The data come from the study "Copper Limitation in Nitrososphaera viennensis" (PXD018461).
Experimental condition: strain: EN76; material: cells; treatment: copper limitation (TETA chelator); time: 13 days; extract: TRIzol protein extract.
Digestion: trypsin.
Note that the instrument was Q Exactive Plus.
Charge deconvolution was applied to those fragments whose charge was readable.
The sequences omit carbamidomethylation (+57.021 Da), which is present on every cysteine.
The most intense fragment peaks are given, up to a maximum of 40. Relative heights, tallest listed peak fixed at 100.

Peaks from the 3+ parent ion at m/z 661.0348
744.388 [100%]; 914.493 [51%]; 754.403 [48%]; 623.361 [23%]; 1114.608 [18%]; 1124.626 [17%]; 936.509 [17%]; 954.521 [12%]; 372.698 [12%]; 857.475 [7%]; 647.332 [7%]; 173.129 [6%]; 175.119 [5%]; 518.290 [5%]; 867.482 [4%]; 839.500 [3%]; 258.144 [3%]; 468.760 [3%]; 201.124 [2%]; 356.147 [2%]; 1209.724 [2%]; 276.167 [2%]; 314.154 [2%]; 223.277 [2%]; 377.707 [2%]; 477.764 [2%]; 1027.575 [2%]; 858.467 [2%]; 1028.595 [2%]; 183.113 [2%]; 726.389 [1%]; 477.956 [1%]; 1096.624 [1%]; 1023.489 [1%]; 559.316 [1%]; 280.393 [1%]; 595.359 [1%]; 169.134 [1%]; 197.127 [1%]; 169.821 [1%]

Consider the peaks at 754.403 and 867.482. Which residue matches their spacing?
Peak-to-peak difference 113.079; matches leucine or isoleucine (L/I), residue mass 113.084.

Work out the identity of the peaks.
internal PV-CO 169.134
internal IS-CO 173.129
y1 175.119
internal IS-H2O 183.113
internal PV 197.127
internal IS 201.124
internal SLG 258.144
y2 276.167
internal PEE 356.147
y6++ 372.698
b8++ 377.707
b10-H2O++ 468.760
b10++ 477.764
y4 518.290
b7 623.361
y5 647.332
y6-H2O 726.389
y6 744.388
b8 754.403
y7 857.475
b9 867.482
y8 914.493
b10-H2O 936.509
b10 954.521
y9 1027.575
a12 1096.624
y10 1114.608
b12 1124.626

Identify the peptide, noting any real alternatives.
- GARPVAAMISLGLPEEITR	99%

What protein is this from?
Thiamine-monophosphate kinase (thiL, A0A060HQF6), residues 72 to 90.

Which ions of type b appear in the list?
b7, b8, b9, b10 and b12.